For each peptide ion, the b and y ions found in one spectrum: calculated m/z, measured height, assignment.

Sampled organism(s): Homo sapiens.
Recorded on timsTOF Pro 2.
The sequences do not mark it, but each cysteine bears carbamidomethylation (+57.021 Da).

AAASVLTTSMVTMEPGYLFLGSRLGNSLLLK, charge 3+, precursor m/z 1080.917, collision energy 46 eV
513.303 [7500] <b6>
614.351 [8677] <b7>
924.541 [8677] <y17^2+>
989.062 [8013] <y18^2+>
1054.582 [6689] <y19^2+>
1105.106 [10000] <y20^2+>
1154.640 [7280] <y21^2+>
1314.200 [1912] <y24^2+>
1364.724 [5146] <y25^2+>
1421.266 [4558] <y26^2+>

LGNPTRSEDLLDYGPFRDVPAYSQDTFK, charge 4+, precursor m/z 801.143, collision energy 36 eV
285.156 [2379] <b3>
294.181 [5361] <y2>
382.208 [1129] <b4>
395.229 [3347] <y3>
428.220 [3992] <b8^2+>
483.256 [4919] <b5>
485.733 [10000] <b9^2+>
510.256 [4114] <y4>
528.753 [10000] <y9^2+>
542.275 [4355] <b10^2+>
578.288 [5405] <y10^2+>
598.817 [3508] <b11^2+>
638.314 [2944] <y5>
639.357 [3992] <b6>
656.331 [5283] <b12^2+>
725.346 [3872] <y6>
737.862 [4717] <b13^2+>
766.373 [6211] <b14^2+>
787.386 [4797] <y13^2+>
835.912 [2822] <y14^2+>
864.423 [4636] <y15^2+>
888.410 [4233] <y7>
888.434 [2742] <b16^2+>
945.955 [6450] <y16^2+>
959.447 [3792] <y8>
966.484 [2258] <b17^2+>
970.459 [2057] <b9>
1003.468 [4475] <y17^2+>
1023.998 [4114] <b18^2+>
1056.500 [2703] <y9>
1060.010 [4475] <y18^2+>
1073.532 [3992] <b19^2+>
1083.543 [5806] <b10>
1122.058 [3953] <b20^2+>
1157.577 [1814] <b21^2+>
1196.627 [2178] <b11>
1282.624 [5244] <b23^2+>
1311.654 [1693] <b12>

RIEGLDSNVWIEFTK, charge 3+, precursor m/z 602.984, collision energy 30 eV
395.229 [5591] <y3>
399.235 [4863] <b3>
412.221 [7729] <y6^2+>
456.257 [2546] <b4>
492.759 [5361] <b9^2+>
524.271 [5635] <y4>
569.341 [5410] <b5>
585.799 [8271] <b10^2+>
637.356 [7002] <y5>
684.367 [4272] <b6>
771.400 [5728] <b7>
823.435 [10000] <y6>
885.442 [5820] <b8>
922.503 [2546] <y7>
984.511 [1864] <b9>
1036.546 [2590] <y8>
1123.578 [2727] <y9>
1170.590 [1227] <b10>
1238.605 [4456] <y10>